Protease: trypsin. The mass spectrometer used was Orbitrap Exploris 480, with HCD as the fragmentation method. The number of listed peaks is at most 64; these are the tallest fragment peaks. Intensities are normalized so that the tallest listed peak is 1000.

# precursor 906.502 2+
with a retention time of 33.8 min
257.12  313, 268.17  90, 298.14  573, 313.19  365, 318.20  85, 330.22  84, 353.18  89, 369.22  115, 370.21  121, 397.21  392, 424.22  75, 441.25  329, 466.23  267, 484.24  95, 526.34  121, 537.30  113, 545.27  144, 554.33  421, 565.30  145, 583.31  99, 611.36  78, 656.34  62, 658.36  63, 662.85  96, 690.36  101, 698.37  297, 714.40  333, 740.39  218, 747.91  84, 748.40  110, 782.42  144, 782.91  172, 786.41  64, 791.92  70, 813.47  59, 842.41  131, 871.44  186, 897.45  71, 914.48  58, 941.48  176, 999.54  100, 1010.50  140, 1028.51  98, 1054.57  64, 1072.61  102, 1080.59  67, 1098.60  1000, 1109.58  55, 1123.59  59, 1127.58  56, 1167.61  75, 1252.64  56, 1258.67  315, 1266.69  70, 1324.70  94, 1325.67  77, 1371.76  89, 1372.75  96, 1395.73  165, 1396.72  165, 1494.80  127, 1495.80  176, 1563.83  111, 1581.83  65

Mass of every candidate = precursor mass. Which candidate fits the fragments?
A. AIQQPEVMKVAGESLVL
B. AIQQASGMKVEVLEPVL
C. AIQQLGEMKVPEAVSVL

It is C, AIQQLGEMKVPEAVSVL. Compare the matched b and y ions: 5 for A, 5 for B and 21 for C.

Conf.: 99%
Assignments:
  257.12 int(QQ)
  298.14 int(PEA)
  313.19 b3+
  318.20 y3+
  370.21 int(IQQ)
  397.21 int(VPEA)
  424.22 b4-NH3+
  441.25 b4+
  484.24 int(PEAVS)
  526.34 a5+
  537.30 b5-NH3+
  554.33 b5+
  583.31 int(PEAVSV)
  611.36 b6+
  662.85 b12++
  698.37 b13++
  714.40 y7+
  740.39 b7+
  747.91 b14++
  782.42 b15-H2O++
  782.91 b15-NH3++
  813.47 y8+
  871.44 b8+
  999.54 b9+
  1072.61 y10+
  1080.59 b10-H2O+
  1098.60 b10+
  1258.67 y12+
  1324.70 b12+
  1371.76 y13+
  1395.73 b13+
  1494.80 b14+
  1495.80 b14+ 13C
  1563.83 b15-H2O+
  1581.83 b15+